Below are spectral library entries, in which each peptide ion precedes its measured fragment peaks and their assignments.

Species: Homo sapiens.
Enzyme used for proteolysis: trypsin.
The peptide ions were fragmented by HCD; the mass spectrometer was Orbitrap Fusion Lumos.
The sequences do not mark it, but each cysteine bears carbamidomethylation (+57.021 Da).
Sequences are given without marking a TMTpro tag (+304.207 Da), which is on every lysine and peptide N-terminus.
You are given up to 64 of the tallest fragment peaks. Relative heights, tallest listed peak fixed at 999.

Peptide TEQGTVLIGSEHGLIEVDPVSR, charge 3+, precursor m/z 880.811
110.071 92 imm(H)
175.119 48 y1+
178.403 37
178.409 182
195.087 28 int. HG
245.124 21 y2-NH3+
262.151 21 y2+
388.217 23
397.223 20
402.214 79
406.262 30 b1+
411.162 24 int. GSEH
411.220 51
441.245 42 y4-NH3+
451.749 154
458.272 999 y4+
460.754 42
517.296 63 b2-H2O+
535.305 51 b2+
573.299 40 y5+
573.838 24
581.268 27
611.333 99 y11++
663.364 49 b3+
672.367 64 y6+
694.352 27
720.386 44 b4+
747.881 38 y14++
764.393 32
764.918 28
778.916 76 b12++
793.432 27 a5+
801.410 139 y7+
803.422 98 b5-H2O+
807.427 195 b13++
821.433 165 b5+
849.971 53
863.968 144 b14++
874.807 46 precursor-H2O+++
892.506 25 a6+
902.491 45 b6-H2O+
906.511 21
914.494 169 y8+
920.503 331 b6+
985.031 66 b16++
1027.578 91 y9+
1033.585 267 b7+
1037.490 41
1083.073 23 b18-H2O++
1084.599 340 y10+
1092.080 185 b18++
1146.669 119 b8+
1150.573 23
1203.689 41 b9+
1221.659 151 y11+
1240.146 23
1290.723 32 b10+
1350.701 42 y12+
1401.753 23 b11-H2O+
1419.765 89 b11+
1437.734 42 y13+
1494.755 199 y14+
1607.838 63 y15+
1720.922 30 y16+
Confidence: 99%

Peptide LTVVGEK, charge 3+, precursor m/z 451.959
124.039 34
136.076 11
141.066 91
157.097 21 int. VG
159.076 71 int. GE-CO
170.045 37
171.149 16
178.405 125
178.412 26
187.071 49 int. GE
226.164 31 y1++
230.170 75
232.177 14
233.180 35
251.171 25
258.144 12
259.685 17
281.680 90 y2-H2O++
301.677 18
305.214 154 whole tag
388.288 43
390.303 77 a1+
417.295 17
418.298 337 b1+
450.318 25
475.320 107
475.356 22
491.297 10
491.351 50 a2+
500.333 19
501.335 412 b2-H2O+
518.343 38
519.346 999 b2+
546.393 24
562.352 34 y2-H2O+
572.409 25
574.388 64
580.362 153 y2+
589.417 11
590.419 199 a3+
600.404 264 b3-H2O+
617.411 33
618.414 772 b3+
619.373 54 y3-H2O+
636.381 30
637.383 704 y3+
689.487 14 a4+
717.483 62 b4+
736.452 81 y4+
774.504 49 b5+
Confidence: 99%